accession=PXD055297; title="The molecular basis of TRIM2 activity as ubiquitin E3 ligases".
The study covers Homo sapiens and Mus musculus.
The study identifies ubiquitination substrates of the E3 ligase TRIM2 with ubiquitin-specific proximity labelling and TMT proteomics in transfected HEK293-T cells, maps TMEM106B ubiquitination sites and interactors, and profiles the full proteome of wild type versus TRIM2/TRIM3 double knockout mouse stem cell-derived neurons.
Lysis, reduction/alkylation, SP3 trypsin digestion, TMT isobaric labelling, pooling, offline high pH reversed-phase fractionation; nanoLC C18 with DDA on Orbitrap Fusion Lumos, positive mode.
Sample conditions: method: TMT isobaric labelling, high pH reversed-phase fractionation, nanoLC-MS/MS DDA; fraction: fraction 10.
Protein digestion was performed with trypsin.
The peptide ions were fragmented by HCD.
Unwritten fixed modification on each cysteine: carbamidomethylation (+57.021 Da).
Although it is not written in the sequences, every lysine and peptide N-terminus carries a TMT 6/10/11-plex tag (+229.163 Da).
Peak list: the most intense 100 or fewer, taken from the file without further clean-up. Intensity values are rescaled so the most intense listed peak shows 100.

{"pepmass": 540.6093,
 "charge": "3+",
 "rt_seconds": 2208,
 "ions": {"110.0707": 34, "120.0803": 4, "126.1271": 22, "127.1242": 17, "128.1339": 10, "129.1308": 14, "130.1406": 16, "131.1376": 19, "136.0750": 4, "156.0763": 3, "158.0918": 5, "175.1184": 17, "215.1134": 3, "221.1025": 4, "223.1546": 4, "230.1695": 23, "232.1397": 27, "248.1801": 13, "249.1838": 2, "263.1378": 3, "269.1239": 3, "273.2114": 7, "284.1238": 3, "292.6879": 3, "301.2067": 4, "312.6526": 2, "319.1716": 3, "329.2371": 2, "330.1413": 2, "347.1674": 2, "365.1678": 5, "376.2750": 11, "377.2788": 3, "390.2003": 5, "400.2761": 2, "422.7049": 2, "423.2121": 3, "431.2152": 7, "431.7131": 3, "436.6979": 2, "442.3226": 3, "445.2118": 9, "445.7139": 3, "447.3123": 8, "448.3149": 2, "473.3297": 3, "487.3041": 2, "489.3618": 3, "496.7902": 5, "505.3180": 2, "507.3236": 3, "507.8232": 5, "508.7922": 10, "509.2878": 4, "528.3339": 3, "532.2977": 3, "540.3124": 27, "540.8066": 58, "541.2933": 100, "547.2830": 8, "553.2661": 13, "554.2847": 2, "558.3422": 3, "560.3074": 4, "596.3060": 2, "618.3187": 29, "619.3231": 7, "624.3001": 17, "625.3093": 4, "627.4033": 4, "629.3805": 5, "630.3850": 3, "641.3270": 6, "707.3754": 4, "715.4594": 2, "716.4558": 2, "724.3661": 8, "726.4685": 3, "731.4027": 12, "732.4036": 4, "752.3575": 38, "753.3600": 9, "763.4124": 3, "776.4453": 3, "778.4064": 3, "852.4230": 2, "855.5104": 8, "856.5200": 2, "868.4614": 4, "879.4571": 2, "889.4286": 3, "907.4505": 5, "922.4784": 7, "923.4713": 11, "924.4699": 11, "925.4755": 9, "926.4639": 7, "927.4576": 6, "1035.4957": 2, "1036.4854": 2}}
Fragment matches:
175.1184: y1 +R
232.1397: y2 +G
347.1674: y3 +D
547.2830: y5 +SI
618.3187: y6 +A
731.4027: y7 +I
868.4614: y8 +H
390.2003: b1 +C
553.2661: b2 +Y
624.3001: b3 +A
752.3575: b4 +Q
445.2118: b5++ +H
158.0918: y1-NH3
215.1134: y2-NH3
330.1413: y3-NH3
436.6979: b5-NH3++
596.3060: a3
724.3661: a4
110.0707: Imm-H
136.0750: Imm-Y
230.1695: whole tag
126.1271: reporter
127.1242: reporter
128.1339: reporter
129.1308: reporter
130.1406: reporter
131.1376: reporter
445.7139: b5++ iso1
619.3231: y6 iso1
625.3093: b3 iso1
732.4036: y7 iso1
753.3600: b4 iso1
Suggested sequence: CYAQHIASIDGR (confidence 0.99)
Calculated mass: 1618.8089 Da; Bond coverage: 10 of 11; Organism: Mus musculus; Precursor neutral mass: 1618.806 Da; Cleavage: one end was not made by the enzyme